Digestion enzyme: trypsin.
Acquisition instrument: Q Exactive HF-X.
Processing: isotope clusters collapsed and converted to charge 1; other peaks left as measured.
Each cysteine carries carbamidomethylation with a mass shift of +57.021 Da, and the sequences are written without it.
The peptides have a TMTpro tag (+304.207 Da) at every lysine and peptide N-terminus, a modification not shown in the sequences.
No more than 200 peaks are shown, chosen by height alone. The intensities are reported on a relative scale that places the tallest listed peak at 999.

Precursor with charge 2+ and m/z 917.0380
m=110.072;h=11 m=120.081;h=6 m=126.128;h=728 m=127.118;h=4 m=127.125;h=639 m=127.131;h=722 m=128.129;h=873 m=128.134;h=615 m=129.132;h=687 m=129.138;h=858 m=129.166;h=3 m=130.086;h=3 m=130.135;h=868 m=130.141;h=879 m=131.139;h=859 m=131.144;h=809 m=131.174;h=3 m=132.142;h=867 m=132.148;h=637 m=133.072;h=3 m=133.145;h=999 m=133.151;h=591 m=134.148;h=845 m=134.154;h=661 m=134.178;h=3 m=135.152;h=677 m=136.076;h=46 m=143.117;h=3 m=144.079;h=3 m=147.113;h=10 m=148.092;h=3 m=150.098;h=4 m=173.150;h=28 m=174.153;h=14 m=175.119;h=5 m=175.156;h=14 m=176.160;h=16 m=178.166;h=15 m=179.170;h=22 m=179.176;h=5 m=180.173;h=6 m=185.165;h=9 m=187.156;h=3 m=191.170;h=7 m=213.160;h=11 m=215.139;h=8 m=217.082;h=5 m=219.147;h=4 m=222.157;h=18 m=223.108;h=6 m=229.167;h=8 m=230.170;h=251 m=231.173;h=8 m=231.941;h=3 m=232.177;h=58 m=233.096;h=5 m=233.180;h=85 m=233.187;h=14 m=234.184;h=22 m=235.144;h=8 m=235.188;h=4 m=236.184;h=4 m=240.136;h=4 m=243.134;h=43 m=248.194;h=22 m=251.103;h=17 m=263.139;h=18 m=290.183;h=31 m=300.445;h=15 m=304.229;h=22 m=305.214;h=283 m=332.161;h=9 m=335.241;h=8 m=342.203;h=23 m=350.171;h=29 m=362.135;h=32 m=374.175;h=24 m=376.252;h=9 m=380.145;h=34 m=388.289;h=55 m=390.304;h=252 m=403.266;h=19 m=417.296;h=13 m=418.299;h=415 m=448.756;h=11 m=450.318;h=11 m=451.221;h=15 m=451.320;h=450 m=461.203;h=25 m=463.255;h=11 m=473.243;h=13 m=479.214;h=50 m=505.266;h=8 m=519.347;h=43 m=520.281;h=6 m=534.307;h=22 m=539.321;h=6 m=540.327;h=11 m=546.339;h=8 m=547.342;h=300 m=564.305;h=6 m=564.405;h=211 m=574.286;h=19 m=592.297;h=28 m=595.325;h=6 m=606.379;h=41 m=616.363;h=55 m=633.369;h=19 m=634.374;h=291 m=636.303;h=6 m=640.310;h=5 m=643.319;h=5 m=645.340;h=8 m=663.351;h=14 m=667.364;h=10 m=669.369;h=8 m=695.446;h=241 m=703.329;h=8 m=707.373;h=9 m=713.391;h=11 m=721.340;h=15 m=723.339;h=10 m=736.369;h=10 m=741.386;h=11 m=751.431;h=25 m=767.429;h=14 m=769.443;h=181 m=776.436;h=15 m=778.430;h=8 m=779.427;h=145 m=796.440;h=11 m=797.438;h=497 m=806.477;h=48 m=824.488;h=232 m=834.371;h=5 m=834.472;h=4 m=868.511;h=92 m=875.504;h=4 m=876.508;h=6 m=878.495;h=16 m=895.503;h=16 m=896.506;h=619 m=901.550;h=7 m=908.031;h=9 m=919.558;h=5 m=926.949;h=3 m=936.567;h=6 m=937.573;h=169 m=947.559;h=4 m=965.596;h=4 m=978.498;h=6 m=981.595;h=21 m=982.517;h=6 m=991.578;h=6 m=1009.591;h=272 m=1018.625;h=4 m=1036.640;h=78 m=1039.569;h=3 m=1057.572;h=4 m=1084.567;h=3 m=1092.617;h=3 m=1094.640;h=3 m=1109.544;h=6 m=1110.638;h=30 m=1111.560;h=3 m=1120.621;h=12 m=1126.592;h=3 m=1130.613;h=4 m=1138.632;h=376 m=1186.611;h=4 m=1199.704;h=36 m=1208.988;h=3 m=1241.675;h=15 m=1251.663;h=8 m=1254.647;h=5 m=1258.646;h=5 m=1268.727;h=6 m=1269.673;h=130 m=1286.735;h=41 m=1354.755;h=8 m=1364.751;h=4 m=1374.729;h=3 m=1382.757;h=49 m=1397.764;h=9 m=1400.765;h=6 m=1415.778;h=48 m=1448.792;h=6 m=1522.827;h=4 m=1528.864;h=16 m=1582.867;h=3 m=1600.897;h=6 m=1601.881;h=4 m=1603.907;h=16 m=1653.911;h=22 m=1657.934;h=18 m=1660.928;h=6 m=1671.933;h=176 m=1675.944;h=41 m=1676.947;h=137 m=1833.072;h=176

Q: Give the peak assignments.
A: y1+ +K (451.32); y2+ +L (564.41); y3+ +M (695.45); y4+ +E (824.49); y5+ +I (937.57); y6+ +V (1036.64); y7+ +Y (1199.70); y8+ +S (1286.74); y9+ +E (1415.78); b1+ +I (418.30); b2+ +E (547.34); b3+ +S (634.37); b4+ +Y (797.44); b5+ +V (896.51); b6+ +I (1009.59); b7+ +E (1138.63); b8+ +M (1269.67); b9+ +L (1382.76); y4-H2O+ (806.48); y5-H2O+ (919.56); y6-H2O+ (1018.63); y8-H2O+ (1268.73); y9-H2O+ (1397.76); b3-H2O+ (616.36); b4-H2O+ (779.43); b5-H2O+ (878.50); b6-H2O+ (991.58); b7-H2O+ (1120.62); b8-H2O+ (1251.66); b9-H2O+ (1364.75); a1+ (390.30); a2+ (519.35); a3+ (606.38); a4+ (769.44); a5+ (868.51); a6+ (981.60); a7+ (1110.64); a8+ (1241.68); a9+ (1354.76); prec-H2O++ (908.03); prec+ (1833.07); VI-CO internal (185.17); VI internal (213.16); IE-CO internal (215.14); ES internal (217.08); SY-CO internal (223.11); YV-CO internal (235.14); IE internal (243.13); SY internal (251.10); YV internal (263.14); SYV-H2O internal (332.16); VIE internal (342.20); SYV internal (350.17); ESY-H2O internal (362.14); IEM internal (374.18); ESY internal (380.15); SYVI internal (463.26); VIEM internal (473.24); ESYV internal (479.21); YVIE internal (505.27); immonium Y (136.08); tag ion (305.21); reporter ion (126.13); reporter ion (127.13); reporter ion (127.13); reporter ion (128.13); reporter ion (128.13); reporter ion (129.13); reporter ion (129.14); reporter ion (130.14); reporter ion (130.14); reporter ion (131.14); reporter ion (131.14); reporter ion (132.14); reporter ion (132.15); reporter ion (133.15); reporter ion (133.15); reporter ion (134.15); reporter ion (134.15); reporter ion (135.15)

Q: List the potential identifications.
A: IESYVIEMLK (0.99)

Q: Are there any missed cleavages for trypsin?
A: No missed cleavages.